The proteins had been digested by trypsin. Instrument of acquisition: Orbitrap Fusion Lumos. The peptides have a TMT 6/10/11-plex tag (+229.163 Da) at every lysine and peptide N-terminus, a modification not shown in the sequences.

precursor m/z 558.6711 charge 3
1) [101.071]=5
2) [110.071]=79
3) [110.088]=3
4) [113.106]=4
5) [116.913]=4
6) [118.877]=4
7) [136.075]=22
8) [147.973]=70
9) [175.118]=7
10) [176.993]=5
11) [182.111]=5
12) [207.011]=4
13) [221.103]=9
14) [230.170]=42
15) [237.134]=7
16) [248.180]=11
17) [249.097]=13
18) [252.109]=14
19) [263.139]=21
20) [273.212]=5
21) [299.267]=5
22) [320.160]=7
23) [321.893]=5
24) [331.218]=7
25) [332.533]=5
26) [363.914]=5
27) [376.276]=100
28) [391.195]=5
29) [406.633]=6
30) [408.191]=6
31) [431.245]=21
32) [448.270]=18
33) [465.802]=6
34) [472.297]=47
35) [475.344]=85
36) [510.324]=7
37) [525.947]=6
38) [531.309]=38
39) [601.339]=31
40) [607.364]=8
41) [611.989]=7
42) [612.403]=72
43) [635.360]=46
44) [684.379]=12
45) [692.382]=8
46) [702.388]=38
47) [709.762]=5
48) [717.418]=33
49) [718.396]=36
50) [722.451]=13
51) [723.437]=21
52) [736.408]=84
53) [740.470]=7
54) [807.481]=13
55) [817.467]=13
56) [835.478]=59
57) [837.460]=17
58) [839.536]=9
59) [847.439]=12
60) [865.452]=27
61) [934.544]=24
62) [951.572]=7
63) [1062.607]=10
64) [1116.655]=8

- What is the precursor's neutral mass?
  1672.991 Da, the result of (m/z minus 1.00728) times 3.

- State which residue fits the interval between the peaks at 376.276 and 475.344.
  The gap equals 99.068 and corresponds to valine (V), which has a residue mass of 99.068.

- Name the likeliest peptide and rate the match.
  ELYTVVQHVK (high, 99%)

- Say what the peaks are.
  y1 376.28; y2 475.34; b4 736.41; imm H 110.07; y3 612.40; b5 835.48; b2 472.30; b3 635.36; cleaved tag 230.17; b4-H2O 718.40; b6 934.54; imm Y 136.08; y4-NH3 723.44; y4-H2O 722.45; a5 807.48; b5-H2O 817.47; b7 1062.61; y5 839.54; a3 607.36; internal-HV 237.13; a1 331.22; imm Q 101.07

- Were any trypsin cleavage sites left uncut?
  No, none.

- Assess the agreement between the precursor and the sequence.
  Theory gives m/z 558.6712; the error is then -0.2 ppm.

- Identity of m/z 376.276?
  m/z 376.276 is labelled y1, which refers to the last residue (K), charge 1+.

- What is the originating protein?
  Wings apart-like protein homolog (A0A8C0YU34), residues 655 to 664 (shared; other genes: 4).